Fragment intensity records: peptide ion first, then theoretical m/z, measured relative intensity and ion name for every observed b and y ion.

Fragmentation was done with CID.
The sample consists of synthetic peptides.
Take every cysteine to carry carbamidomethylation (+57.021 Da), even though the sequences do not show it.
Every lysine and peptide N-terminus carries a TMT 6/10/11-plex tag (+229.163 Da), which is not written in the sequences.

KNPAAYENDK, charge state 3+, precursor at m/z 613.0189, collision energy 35
188.6415 <200> y1++
246.1550 <200> y2++
294.2177 <500> b1++
303.1765 <500> y3++
351.2392 <2199> b2++
376.2757 <6801> y1
399.7655 <1200> b3++
435.2841 <7997> b4++
449.2294 <400> y5++
470.8026 <8598> b5++
484.7480 <300> y6++
491.3027 <1100> y2
520.2665 <400> y7++
552.3343 <3999> b6++
568.7929 <1899> y8++
587.4281 <900> b1
605.3456 <3401> y3
616.8556 <300> b7++
625.8144 <300> y9++
673.8771 <1200> b8++
701.4710 <1300> b2
731.3906 <9999> b9++
734.3882 <2600> y4
798.5238 <200> b3
869.5609 <400> b4
897.4515 <3501> y5
940.5980 <1000> b5
968.4886 <2400> y6
1039.5258 <300> y7
1103.6614 <200> b6
1136.5785 <900> y8
1232.7040 <200> b7
1250.6215 <200> y9

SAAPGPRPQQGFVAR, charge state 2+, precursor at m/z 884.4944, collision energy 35
317.2022 <1950> b1
345.2245 <488> y3
388.2393 <4511> b2
433.7559 <244> b7++
459.2765 <6952> b3
492.2929 <366> y4
529.7963 <122> y9++
546.3116 <854> b9++
549.3143 <1341> y5
556.3292 <244> b4
578.3227 <488> y10++
606.8334 <244> y11++
610.3409 <488> b10++
613.3507 <732> b5
638.8516 <975> b11++
655.3598 <2927> y12++
677.3729 <1219> y6
690.8784 <2927> y13++
710.4034 <244> b6
712.3858 <7197> b12++
726.3969 <3049> y14++
761.9200 <7680> b13++
797.4386 <9999> b14++
805.4315 <3293> y7
866.5046 <9999> b7
902.4843 <5122> y8
1091.6160 <488> b9
1155.6382 <854> y10
1212.6597 <366> y11
1219.6744 <1219> b10
1276.6959 <610> b11
1309.7124 <1097> y12
1380.7495 <244> y13
1423.7644 <488> b12
1522.8328 <1219> b13
1593.8699 <8412> b14

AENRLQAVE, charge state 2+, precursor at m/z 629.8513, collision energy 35
247.1288 <300> y2
301.2073 <700> b1
350.7006 <1000> b4++
407.2426 <400> b5++
430.2499 <2300> b2
446.2245 <400> y4
471.2719 <2099> b6++
479.7513 <200> y8++
506.7905 <5297> b7++
544.2928 <500> b3
556.3247 <9999> b8++
559.3086 <200> y5
700.3940 <500> b4
715.4097 <200> y6
813.4780 <400> b5
829.4526 <2199> y7
941.5366 <300> b6
958.4952 <600> y8
1012.5737 <900> b7
1111.6421 <100> b8

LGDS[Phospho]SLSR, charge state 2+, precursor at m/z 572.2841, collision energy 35
175.1190 <1899> y1
231.6372 <300> y4++
262.1510 <1300> y2
315.1364 <700> y5++
343.2543 <1700> b1
372.6498 <400> y6++
375.2350 <900> y3
400.2757 <1200> b2
401.1606 <1500> y7++
462.2671 <5800> y4
515.3027 <9999> b3
629.2654 <3798> y5
682.3010 <1100> b4
744.2924 <800> y6
769.3331 <800> b5
801.3138 <1100> y7
882.4171 <1600> b6
969.4492 <1800> b7